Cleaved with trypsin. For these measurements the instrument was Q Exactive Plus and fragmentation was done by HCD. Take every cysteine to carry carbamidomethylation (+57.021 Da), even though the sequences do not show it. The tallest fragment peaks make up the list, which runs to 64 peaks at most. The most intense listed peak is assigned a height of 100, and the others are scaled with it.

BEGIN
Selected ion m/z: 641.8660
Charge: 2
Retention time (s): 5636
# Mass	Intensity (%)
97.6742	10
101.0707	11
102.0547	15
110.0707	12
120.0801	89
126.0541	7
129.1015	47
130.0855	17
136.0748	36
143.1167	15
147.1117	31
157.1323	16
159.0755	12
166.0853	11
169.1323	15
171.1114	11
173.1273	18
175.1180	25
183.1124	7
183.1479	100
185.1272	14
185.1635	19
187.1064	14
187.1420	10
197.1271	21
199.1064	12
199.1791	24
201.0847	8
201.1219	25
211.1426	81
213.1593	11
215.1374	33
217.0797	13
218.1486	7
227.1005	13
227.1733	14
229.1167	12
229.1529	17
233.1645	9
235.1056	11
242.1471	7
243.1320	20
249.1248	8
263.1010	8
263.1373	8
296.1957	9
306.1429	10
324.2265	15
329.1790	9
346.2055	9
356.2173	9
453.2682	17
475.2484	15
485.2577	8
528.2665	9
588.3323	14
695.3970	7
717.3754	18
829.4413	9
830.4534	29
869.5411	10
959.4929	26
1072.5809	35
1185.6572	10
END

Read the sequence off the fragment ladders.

Precursor neutral mass is 1281.717 Da (m/z 641.8660, charge state 2+).

y fragments, read from the C-terminus, starting with one water and one proton (19.018):
y1 147.1117: +128.0939 = K
y2 218.1486: +71.0369 = A
y3 346.2055: +128.0569 = Q
y4 475.2484: +129.0429 = E
y5 588.3323: +113.0839 = L/I
y6 717.3754: +129.0431 = E
y7 830.4534: +113.0780 = L/I
y8 959.4929: +129.0395 = E
y9 1072.5809: +113.0880 = L/I
y10 1185.6572: +113.0763 = L/I
Delta mass, final y ion to intact peptide (MH+): 97.07 = P

b ladder from the N-terminus, baseline proton = 1.007:
b2 211.1426: +210.1353 = possibly L/I + P
b3 324.2265: +113.0839 = L/I
b4 453.2682: +129.0417 = E
b6 695.3970: +242.1288 = possibly E + L/I, or K + N

The peptide assignment is PLLEIEIEQAK, for which the calculated mass is 1281.718 Da. Note that the steps do not separate L from I.

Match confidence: confident, 99%
Identified fragments: a2 183.15 | b2 211.14 | y1-H2O 129.10 | y9 1072.58 | y1 147.11 | y7 830.45 | y8 959.49 | y2-NH3 201.12 | y6 717.38 | b4 453.27 | y1-NH3 130.09 | b3 324.23 | y4 475.25 | imm E 102.05 | y5 588.33 | imm Q 101.07 | y10 1185.66 | y3 346.21 | y3-NH3 329.18 | int LLE 356.22 | int LEIE 485.26 | b6 695.40 | y2 218.15